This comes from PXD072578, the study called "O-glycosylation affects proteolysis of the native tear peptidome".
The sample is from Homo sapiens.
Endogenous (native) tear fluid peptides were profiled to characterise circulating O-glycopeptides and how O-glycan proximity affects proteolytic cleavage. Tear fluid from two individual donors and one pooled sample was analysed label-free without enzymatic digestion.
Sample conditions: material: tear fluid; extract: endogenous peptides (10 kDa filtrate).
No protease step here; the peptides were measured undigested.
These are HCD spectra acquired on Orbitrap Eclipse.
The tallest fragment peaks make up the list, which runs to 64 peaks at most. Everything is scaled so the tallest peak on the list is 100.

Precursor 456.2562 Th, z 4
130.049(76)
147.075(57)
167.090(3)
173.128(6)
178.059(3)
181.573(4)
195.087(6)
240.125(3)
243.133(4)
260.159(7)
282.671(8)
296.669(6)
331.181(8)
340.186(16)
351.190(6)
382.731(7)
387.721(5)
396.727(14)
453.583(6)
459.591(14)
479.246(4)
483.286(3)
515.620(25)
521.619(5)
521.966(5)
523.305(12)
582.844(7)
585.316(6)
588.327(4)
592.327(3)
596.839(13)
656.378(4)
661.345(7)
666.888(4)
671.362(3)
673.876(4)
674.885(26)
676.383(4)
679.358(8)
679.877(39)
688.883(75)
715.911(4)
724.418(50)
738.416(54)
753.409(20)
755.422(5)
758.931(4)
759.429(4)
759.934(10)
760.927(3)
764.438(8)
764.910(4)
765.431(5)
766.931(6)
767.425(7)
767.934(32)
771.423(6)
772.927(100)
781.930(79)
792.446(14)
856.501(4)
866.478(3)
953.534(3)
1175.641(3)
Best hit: GHRQLSLPRFPSVSLQ (99%)
Modified residues: none
Molecular formula: C81H132N26O22
Theoretical neutral mass: 1821.0009 Da
Precursor mass error: -2.9 ppm
Bond coverage: 12 of 15
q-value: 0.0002
Protein: Proline-rich protein 4 (PRR4, Q16378)
Location: 98-113
Observed mass: 1820.996 Da
Ion assignments:
* 147.075 = y1
* 260.159 = y2
* 195.087 = b2
* 351.190 = b3
* 479.246 = b4
* 240.125 = b4++
* 592.327 = b5
* 296.669 = b5++
* 679.358 = b6
* 340.186 = b6++
* 792.446 = b7
* 396.727 = b7++
* 523.305 = b9++
* 596.839 = b10++
* 688.883 = b12++
* 459.591 = b12+++
* 738.416 = b13++
* 781.930 = b14++
* 521.619 = b14+++
* 130.049 = y1-NH3
* 243.133 = y2-NH3
* 661.345 = b6-H2O
* 331.181 = b6-H2O++
* 387.721 = b7-H2O++
* 1175.641 = b10-NH3
* 588.327 = b10-NH3++
* 679.877 = b12-H2O++
* 772.927 = b14-H2O++
* 167.090 = a2
* 585.316 = int(PRFPS)